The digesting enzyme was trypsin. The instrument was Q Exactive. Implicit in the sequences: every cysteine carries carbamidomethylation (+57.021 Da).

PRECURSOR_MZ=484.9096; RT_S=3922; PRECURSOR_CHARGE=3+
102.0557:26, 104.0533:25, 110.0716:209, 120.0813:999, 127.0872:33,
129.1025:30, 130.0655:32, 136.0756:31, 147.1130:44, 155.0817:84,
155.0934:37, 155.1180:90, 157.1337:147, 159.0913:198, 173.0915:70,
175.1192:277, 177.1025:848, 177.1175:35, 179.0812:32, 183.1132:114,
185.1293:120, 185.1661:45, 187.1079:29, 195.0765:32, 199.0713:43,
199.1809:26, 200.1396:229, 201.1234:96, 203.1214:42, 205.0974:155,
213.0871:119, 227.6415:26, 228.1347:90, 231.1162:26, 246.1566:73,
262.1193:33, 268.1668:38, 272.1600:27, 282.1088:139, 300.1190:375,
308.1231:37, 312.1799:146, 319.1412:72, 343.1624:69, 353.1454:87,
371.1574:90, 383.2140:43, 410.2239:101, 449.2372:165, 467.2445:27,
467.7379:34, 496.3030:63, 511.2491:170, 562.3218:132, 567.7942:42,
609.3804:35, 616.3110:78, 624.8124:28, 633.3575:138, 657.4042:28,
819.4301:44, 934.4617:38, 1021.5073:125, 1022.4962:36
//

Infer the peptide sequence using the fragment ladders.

The neutral mass of the precursor (m/z 484.9096, 3+) is 1451.707 Da.

y series, C-terminal end first, starting from the mass of water plus a proton (19.018):
y1 175.1192: +156.1014 = R
y2 312.1799: +137.0607 = H
y3 449.2372: +137.0573 = H
y4 562.3218: +113.0846 = L/I
y5 633.3575: +71.0357 = A
y6 819.4301: +186.0726 = W
y7 934.4617: +115.0316 = D
y8 1021.5073: +87.0456 = S
Gap between the last y ion and the whole peptide (MH+): 431.21 = a gap, left open

Series: b; read from: N-terminus; start: a proton (1.007):
b2 205.0974: +204.0901 = maybe F + G; order not shown
b3 319.1412: +114.0438 = N

Across the two ladders, b 319.1412 to the complement of y 1021.5073: 113.07 = L/I

So far the sequence reads [gap 204.0901]NLSDWALHHR, with masses in place of the unread parts. Mass does not tell L from I, so L stands for either.

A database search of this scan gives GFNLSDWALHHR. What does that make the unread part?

204.0901: GF, 204.090 by calculation
Whole peptide: calculated 1451.706 Da, measured 1451.707.

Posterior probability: 0.99
What each peak is:
mz,ion
110.0716,immonium H
120.0813,immonium F
157.1337,internal AL-CO
159.0913,immonium W
175.1192,y1
177.1025,a2
183.1132,internal LS-H2O
185.1293,internal AL
200.1396,internal NL-CO
201.1234,internal LS
205.0974,b2
228.1347,internal NL
262.1193,internal FN
312.1799,y2
319.1412,b3
410.2239,y6²⁺
449.2372,y3
467.7379,y7²⁺
511.2491,y8²⁺
562.3218,y4
567.7942,y9²⁺
616.3110,y10-NH3²⁺
624.8124,y10²⁺
633.3575,y5
819.4301,y6
934.4617,y7
1021.5073,y8